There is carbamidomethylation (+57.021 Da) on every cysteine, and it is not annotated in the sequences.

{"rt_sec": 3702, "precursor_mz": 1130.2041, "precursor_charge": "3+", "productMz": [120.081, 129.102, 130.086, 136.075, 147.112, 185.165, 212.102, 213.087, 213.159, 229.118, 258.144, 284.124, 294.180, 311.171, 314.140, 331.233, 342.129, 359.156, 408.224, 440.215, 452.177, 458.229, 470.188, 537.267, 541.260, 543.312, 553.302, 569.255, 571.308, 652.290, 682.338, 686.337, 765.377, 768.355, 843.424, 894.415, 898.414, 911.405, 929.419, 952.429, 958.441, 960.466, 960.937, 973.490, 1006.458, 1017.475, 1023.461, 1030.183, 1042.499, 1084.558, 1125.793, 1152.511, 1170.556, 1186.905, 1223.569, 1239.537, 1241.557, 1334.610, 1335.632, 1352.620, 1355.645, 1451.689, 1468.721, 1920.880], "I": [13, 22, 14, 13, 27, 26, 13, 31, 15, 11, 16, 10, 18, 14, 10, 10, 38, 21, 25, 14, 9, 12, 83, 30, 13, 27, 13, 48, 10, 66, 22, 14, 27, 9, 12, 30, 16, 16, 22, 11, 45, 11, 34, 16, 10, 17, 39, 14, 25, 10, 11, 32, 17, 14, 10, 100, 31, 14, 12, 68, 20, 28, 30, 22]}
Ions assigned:
  147.112 y1 +K
  294.180 y2 +F
  408.224 y3 +N
  537.267 y4 +E
  652.290 y5 +D
  765.377 y6 +I
  894.415 y7 +E
  1023.461 y8 +E
  1152.511 y9 +E
  1239.537 y10 +S
  1352.620 y11 +L
  1451.689 y12 +V
  1920.880 y16
  960.937 y16^2
  1017.475 y17^2 +L
  458.229 b5
  571.308 b6 +L
  686.337 b7 +D
  929.419 b9 +DQ
  1042.499 b10 +I
  1170.556 b11 +Q
  1355.645 b13 +AN
  1468.721 b14 +L
  129.102 y1-18
  130.086 y1-17
  1334.610 y11-18
  952.429 y16-17^2
  212.102 b3-18
  311.171 b4-18
  440.215 b5-18
  553.302 b6-18
  911.405 b9-18
  1223.569 b12-18
  543.312 a6
  185.165 int(VL-28)
  213.087 int(PD)
  213.159 int(VL)
  229.118 int(VE)
  258.144 int(GTV)
  342.129 int(PDE)
  470.188 int(PDEQ)
  569.255 int(PDEQV)
  682.338 int(PDEQVL)
  120.081 imm. F
Match: AGTVELDDQIQANLPDEQVLSEEEIDENFK
Chance of being right: 0.99
Modified residues: none; Bond coverage: 20 of 29; Residues whose order the peaks leave open: A1-E5, D8-Q9, A12-N13, P15-Q18

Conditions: Sample source (organism): Homo sapiens. Fragmentation type: HCD.